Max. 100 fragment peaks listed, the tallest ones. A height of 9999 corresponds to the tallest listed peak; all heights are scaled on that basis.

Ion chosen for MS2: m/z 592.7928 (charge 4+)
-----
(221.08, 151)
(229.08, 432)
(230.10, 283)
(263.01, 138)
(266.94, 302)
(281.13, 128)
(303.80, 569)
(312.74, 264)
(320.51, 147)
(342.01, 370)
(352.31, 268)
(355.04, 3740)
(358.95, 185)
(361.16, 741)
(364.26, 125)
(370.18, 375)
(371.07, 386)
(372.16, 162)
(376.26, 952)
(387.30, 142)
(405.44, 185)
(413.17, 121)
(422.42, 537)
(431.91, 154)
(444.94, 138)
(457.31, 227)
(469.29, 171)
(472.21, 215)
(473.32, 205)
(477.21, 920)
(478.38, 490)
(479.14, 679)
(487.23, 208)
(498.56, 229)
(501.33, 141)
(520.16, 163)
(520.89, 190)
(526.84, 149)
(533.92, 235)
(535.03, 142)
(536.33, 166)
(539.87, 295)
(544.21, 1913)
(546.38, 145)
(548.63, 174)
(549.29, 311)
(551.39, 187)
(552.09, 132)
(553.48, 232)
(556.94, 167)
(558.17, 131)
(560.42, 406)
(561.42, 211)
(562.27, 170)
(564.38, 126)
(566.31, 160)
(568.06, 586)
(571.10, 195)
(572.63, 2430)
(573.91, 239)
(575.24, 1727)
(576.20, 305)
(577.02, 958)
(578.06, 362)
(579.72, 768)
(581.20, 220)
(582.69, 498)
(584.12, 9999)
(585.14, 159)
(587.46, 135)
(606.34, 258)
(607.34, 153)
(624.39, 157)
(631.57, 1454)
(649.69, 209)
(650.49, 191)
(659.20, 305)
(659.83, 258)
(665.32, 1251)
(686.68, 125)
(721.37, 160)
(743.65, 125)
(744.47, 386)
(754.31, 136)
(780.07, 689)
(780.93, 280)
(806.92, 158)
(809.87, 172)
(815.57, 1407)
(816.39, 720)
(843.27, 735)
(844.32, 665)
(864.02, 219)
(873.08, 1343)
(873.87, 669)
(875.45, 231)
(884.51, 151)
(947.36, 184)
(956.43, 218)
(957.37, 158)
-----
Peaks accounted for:
- y(1) +K(tmt), 376.26
- y(2) +T, 477.21
- b(2) +NK(tmt), 472.21
- b(12)^2, 815.57
- b(12)^3, 544.21
- b(13)^2 +D, 873.08
- b(14)^3 +M(ox), 631.57
- b(15)^3 +T, 665.32
- y(13)-H2O^3 or b(3)-NH3, 584.12
Likeliest peptide: NK(tmt)EDQYDHLDAADM(ox)TK(tmt) (secure, 99%)
Modifications: a TMT 6/10/11-plex tag on K2, oxidation on M14 and a TMT 6/10/11-plex tag on K16; Formula: C94[13C]8H160N24[15N]2O36S; Precursor mass error: +0.1 ppm; Matched intensity: 37%; Protein match: Heat shock 70 kDa protein 4 (HSPA4, P34932); Protein's organism: Homo sapiens; Precursor neutral mass: 2367.142 Da; Residues the ladder does not order: N1-K2, E3-A12

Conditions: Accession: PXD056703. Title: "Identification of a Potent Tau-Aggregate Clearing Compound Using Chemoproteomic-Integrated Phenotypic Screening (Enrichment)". In terms of species, the sample is from Homo sapiens. Proteins were subjected to digestion with trypsin. The mass spectrometer used was Orbitrap Fusion Lumos, with CID as the fragmentation method. Fragment m/z values are accurate only to about 0.5.